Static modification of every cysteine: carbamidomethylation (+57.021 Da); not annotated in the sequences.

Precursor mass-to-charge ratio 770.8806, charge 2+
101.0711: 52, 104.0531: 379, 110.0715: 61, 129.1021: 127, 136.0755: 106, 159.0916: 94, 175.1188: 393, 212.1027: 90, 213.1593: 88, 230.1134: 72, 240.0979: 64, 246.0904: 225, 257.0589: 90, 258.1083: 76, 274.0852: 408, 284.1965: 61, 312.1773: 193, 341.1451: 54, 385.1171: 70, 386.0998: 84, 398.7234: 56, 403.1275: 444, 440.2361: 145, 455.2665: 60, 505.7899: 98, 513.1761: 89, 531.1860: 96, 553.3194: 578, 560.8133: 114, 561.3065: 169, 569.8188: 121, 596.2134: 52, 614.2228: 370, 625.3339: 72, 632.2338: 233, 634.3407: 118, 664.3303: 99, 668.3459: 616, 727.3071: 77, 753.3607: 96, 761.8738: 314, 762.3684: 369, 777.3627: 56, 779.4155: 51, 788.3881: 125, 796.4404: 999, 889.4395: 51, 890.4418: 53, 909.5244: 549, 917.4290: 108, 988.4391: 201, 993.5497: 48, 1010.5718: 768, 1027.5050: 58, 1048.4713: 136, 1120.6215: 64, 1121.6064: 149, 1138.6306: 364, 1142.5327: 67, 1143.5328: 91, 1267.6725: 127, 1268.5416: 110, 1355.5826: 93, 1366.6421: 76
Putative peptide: (+27.99)-NMEQTIKDLQHR
Match probability: 90%
Modifications: formylation on the N-terminus; Theoretical neutral mass: 1539.7464 Da; Cleavages seen: 10 of 11; Observed mass: 1539.747 Da
Peak labels: {"101.07": "Imm-Q", "104.05": "Imm-M", "110.07": "Imm-H", "175.12": "y_1", "212.10": "int(QT-H2O)", "230.11": "int(QT)", "240.10": "int(EQ-H2O)", "246.09": "a_2", "257.06": "b_2-NH3", "258.11": "int(EQ)", "274.09": "b_2", "312.18": "y_2", "385.12": "b_3-H2O", "386.10": "b_3-NH3", "398.72": "y_6 2+", "403.13": "b_3", "440.24": "y_3", "455.27": "y_7 2+", "505.79": "y_8 2+", "513.18": "b_4-H2O", "531.19": "b_4", "553.32": "y_4", "560.81": "y_9-H2O 2+", "561.31": "y_9-NH3 2+", "569.82": "y_9 2+", "614.22": "b_5-H2O", "625.33": "y_10-H2O 2+", "632.23": "b_5", "634.34": "y_10 2+", "668.35": "y_5", "727.31": "b_6-H2O", "761.87": "precursor-H2O 2+", "762.37": "precursor-NH3 2+", "779.42": "y_6-NH3", "796.44": "y_6", "909.52": "y_7", "988.44": "b_8", "993.55": "y_8-NH3", "1010.57": "y_8", "1120.62": "y_9-H2O", "1121.61": "y_9-NH3", "1138.63": "y_9", "1267.67": "y_10", "1366.64": "b_11"}

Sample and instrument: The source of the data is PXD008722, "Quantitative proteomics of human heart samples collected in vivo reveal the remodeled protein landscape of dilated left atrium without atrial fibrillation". The sample derives from Homo sapiens. Sample conditions: material: right atrium biopsy; clinical group: mitral valve regurgitation; fraction: 1. For digestion, trypsin was used. Which instrument and fragmentation? Q Exactive and HCD.